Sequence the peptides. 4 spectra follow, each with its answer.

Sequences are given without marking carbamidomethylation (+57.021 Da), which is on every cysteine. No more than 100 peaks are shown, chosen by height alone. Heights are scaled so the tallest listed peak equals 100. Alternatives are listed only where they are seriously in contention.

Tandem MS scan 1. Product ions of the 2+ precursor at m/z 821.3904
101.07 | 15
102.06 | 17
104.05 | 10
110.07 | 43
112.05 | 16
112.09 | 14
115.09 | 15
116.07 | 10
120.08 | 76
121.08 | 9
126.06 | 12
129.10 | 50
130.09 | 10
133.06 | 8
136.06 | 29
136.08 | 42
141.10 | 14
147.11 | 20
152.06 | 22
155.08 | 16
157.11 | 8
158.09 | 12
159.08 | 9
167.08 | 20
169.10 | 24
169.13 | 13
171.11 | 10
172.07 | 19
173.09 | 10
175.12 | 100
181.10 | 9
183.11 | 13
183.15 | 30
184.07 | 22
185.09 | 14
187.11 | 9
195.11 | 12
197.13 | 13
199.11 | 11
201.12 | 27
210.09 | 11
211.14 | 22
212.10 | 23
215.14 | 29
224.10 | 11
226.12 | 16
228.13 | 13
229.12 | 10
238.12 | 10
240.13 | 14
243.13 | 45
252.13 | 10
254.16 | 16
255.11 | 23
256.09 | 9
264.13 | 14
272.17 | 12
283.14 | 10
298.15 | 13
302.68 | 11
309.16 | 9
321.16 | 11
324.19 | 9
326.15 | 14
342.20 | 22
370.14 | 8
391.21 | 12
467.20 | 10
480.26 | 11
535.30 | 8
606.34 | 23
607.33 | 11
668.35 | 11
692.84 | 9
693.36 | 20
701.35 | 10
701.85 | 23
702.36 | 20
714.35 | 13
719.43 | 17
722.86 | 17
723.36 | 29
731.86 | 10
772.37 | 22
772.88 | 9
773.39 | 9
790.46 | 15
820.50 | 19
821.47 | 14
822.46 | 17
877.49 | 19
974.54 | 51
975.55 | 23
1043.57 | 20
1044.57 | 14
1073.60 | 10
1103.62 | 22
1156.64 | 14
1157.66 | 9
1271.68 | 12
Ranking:
1. NGTDLS(+79.97)PSALANFVR | 90%
Bonds covered: 8 of 14
Species: Neurospora crassa
Explained peaks: 175.12 y1; 535.30 y4; 606.34 y5; 719.43 y6; 790.46 y7; 877.49 y8; 974.54 y9; 172.07 b2; 157.11 y1-H2O; 158.09 y1-NH3; 1043.57 y10-H3PO4; 1156.64 y11-H3PO4; 1271.68 y12-H3PO4; 255.11 b3-H2O; 256.09 b3-NH3; 370.14 b4-H2O; 112.09 immonium R-NH3; 120.08 immonium F; 121.08 immonium F M+1; 975.55 y9 M+1; 1044.57 y10-H3PO4 M+1; 1157.66 y11-H3PO4 M+1

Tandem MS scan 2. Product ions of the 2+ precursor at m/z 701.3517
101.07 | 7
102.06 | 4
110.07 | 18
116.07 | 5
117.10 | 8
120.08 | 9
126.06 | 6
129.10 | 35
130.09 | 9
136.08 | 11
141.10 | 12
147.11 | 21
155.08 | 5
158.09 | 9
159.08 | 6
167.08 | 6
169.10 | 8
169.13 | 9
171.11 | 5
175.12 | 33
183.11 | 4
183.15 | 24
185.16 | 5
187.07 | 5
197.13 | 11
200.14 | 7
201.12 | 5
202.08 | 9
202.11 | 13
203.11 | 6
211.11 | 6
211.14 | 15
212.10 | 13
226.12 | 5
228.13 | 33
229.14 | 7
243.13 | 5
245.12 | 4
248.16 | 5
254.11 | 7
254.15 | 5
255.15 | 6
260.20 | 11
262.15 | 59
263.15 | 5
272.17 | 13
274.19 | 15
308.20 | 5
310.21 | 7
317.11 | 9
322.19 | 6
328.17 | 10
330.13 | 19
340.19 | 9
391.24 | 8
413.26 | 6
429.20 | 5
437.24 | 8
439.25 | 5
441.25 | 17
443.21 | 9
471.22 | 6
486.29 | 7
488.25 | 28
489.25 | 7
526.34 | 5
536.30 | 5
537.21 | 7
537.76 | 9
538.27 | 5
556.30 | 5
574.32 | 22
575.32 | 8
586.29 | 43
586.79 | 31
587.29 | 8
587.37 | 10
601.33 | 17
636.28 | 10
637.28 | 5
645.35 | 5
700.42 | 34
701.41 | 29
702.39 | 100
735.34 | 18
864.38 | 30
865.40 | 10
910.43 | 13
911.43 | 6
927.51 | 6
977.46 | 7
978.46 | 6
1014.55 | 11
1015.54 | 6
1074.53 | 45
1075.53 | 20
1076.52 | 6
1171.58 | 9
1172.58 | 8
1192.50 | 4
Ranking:
1. SNDASNLVLPSER | 90%
Bonds covered: 7 of 12
Species: Neurospora crassa
Explained peaks: 175.12 y1; 488.25 y4; 601.33 y5; 927.51 y8; 1014.55 y9; 202.08 b2; 317.11 b3; 158.09 y1-NH3; 471.22 y4-NH3; 102.06 immonium E; 489.25 y4 M+1
Another precursor seems to contribute: ASAPPIEVVCDSR, charge 2, m/z 700.85; its peaks: 159.08 b2; 262.15 y2; 537.21 y4; 636.28 y5; 735.34 y6; 864.38 y7; 1074.53 y9; 1171.58 y10

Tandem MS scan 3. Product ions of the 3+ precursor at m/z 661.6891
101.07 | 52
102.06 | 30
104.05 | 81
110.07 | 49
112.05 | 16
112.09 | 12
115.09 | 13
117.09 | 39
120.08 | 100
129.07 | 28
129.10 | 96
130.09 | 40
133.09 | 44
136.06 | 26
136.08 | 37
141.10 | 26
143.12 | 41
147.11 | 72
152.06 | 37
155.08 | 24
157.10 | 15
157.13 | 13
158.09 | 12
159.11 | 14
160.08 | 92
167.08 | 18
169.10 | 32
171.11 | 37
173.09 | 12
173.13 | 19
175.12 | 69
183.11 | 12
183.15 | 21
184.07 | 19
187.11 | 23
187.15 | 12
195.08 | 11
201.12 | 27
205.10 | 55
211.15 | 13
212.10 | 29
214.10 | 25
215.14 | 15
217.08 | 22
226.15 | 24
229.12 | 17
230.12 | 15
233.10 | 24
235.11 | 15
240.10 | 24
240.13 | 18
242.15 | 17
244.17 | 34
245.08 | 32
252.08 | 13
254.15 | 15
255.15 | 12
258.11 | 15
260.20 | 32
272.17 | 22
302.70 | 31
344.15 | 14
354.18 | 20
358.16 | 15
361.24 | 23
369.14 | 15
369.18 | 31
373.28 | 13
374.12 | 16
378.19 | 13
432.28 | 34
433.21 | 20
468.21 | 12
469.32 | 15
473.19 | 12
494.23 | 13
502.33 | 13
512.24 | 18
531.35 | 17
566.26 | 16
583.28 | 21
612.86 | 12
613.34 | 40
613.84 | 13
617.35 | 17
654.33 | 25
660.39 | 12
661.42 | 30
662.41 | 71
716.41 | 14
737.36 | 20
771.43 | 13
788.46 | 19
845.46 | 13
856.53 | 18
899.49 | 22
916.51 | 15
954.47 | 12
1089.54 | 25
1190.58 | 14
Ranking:
1. APAANSAATQALQQEVATLK | 99%
Bonds covered: 13 of 19
Species: Neurospora crassa
Explained peaks: 147.11 y1; 260.20 y2; 361.24 y3; 432.28 y4; 531.35 y5; 788.46 y7; 916.51 y8; 169.10 b2; 240.13 b3; 512.24 b6; 583.28 b7; 654.33 b8; 954.47 b11; 129.10 y1-H2O; 130.09 y1-NH3; 771.43 y7-NH3; 899.49 y8-NH3; 494.23 b6-H2O; 566.26 b7-NH3; 737.36 b9-H2O; 141.10 a2; 101.07 immonium Q; 102.06 immonium E

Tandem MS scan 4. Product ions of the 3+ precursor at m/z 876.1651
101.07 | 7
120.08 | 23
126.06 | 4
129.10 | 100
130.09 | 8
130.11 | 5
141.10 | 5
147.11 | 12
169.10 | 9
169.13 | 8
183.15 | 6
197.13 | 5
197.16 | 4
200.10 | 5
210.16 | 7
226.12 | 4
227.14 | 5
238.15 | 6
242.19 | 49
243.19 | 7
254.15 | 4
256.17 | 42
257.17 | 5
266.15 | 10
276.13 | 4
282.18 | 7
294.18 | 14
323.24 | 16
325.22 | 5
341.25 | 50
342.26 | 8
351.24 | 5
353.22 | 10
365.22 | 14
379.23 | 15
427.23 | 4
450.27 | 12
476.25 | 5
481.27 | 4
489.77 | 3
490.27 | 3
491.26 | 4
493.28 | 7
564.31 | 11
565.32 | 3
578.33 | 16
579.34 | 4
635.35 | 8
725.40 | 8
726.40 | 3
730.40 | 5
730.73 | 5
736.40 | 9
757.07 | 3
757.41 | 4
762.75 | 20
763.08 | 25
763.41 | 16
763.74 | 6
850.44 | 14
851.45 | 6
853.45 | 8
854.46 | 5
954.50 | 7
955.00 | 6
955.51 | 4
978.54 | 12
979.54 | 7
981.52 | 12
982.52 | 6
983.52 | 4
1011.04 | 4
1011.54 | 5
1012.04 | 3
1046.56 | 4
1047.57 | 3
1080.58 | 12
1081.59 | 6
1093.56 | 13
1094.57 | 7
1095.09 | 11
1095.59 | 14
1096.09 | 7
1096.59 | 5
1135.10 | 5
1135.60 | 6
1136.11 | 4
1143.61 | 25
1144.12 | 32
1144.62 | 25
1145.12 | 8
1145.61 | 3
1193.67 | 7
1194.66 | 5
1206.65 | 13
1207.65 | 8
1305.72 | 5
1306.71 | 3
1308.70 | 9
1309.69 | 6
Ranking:
1. LKVPPALAQFQQVLDKNTAAQAFK | 99%
Bonds covered: 18 of 23
Species: Neurospora crassa
Explained peaks: 147.11 y1; 294.18 y2; 365.22 y3; 493.28 y4; 564.31 y5; 635.35 y6; 736.40 y7; 850.44 y8; 978.54 y9; 489.77 y9++; 1093.56 y10; 1206.65 y11; 1305.72 y12; 954.50 y17++; 1011.04 y18++; 1046.56 y19++; 1095.09 y20++; 1143.61 y21++; 762.75 y21+++; 242.19 b2; 341.25 b3; 129.10 y1-H2O; 130.09 y1-NH3; 476.25 y4-NH3; 1135.10 y21-NH3++; 323.24 b3-H2O; 351.24 b7-H2O++; 141.10 int. PA-CO; 169.10 int. PA; 169.13 int. VP-CO; 197.13 int. VP; 200.10 int. AQ; 256.17 int. ALA; 266.15 int. PPA; 276.13 int. QF; 282.18 int. PAL; 325.22 int. KVP; 353.22 int. PALA; 379.23 int. PPAL; 450.27 int. PPALA; 481.27 int. PALAQ; 578.33 int. PPALAQ; 101.07 immonium Q; 120.08 immonium F; 130.11 y1-H2O M+1; 243.19 b2 M+1; 257.17 int. ALA M+1; 342.26 b3 M+1; 565.32 y5 M+1; 579.34 int. PPALAQ M+1; 763.08 y21+++ M+1; 763.41 y21+++ M+2; 763.74 y21+++ M+3; 851.45 y8 M+1; 955.00 y17++ M+1; 955.51 y17++ M+2; 979.54 y9 M+1; 1011.54 y18++ M+1; 1012.04 y18++ M+2; 1094.57 y10 M+1; 1095.59 y20++ M+1; 1096.09 y20++ M+2; 1096.59 y20++ M+3; 1135.60 y21-NH3++ M+1; 1136.11 y21-NH3++ M+2; 1144.12 y21++ M+1; 1144.62 y21++ M+2; 1145.12 y21++ M+3; 1207.65 y11 M+1; 1306.71 y12 M+1

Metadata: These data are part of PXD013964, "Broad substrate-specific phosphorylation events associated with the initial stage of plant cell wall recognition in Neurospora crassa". Taxon: Neurospora crassa. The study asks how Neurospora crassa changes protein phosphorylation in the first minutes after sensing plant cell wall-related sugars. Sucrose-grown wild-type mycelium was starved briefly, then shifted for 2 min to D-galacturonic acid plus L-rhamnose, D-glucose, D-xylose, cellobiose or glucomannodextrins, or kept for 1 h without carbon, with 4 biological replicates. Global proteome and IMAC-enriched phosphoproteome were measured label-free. enzyme=trypsin. The measurements were made on Q Exactive.